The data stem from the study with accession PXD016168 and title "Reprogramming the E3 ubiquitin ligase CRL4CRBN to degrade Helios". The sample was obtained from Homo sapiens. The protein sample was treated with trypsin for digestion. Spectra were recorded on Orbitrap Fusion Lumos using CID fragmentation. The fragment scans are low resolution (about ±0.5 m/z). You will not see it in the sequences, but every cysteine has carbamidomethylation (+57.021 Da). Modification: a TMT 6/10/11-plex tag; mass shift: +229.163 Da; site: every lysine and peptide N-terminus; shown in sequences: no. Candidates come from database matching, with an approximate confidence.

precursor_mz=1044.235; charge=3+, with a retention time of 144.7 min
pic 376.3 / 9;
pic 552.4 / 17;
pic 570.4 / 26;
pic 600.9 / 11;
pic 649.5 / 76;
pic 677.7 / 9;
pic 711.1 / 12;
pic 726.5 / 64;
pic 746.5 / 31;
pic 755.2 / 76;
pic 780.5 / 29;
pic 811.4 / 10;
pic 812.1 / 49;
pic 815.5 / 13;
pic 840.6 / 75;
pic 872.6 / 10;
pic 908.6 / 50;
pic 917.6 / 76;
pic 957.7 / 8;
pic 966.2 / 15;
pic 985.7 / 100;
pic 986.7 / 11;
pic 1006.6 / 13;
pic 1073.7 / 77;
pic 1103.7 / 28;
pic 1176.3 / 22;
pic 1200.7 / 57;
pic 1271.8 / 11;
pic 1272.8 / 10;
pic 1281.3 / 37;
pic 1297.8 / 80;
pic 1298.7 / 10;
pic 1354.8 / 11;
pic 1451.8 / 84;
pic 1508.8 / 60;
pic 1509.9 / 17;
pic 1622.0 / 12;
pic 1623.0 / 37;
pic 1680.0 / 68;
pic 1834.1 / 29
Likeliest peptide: YITAHGLPPTASALGPGPPPPEPLPGSGPR, probability 90%
Mods: only the fixed ones | Chemical formula: C141[13C]4H225N36[15N]O40 | Matched intensity: 90% | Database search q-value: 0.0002 | Protein's organism: Homo sapiens | Observed mass: 3129.683 Da | Stretches of unproven order: Y1-H5, P8-A13, P21-E22, P23-L24, P25-R30
Explained peaks: y6-H2O or y11++ = 552.4, y6 = 570.4, y12++ = 600.9, y13++ = 649.5, b12-H2O++ = 711.1, y15++ = 726.5, y16++ = 755.2, y8 = 780.5, y17++ = 811.4, b5 = 815.5, b15++ = 840.6, b6 = 872.6, b17-H2O++ = 908.6, b17++ = 917.6, b18++ = 966.2, b7 = 985.7, b7 iso1 = 986.7, y10 = 1006.6, y23++ = 1073.7, y11 = 1103.7, b22++ = 1176.3, y12 = 1200.7, b24++ = 1281.3, y13 = 1297.8, y13 iso1 = 1298.7, y14 = 1354.8, y15 = 1451.8, y16 = 1508.8, y17 = 1622.0, b14 = 1623.0, b15 = 1680.0, b17 = 1834.1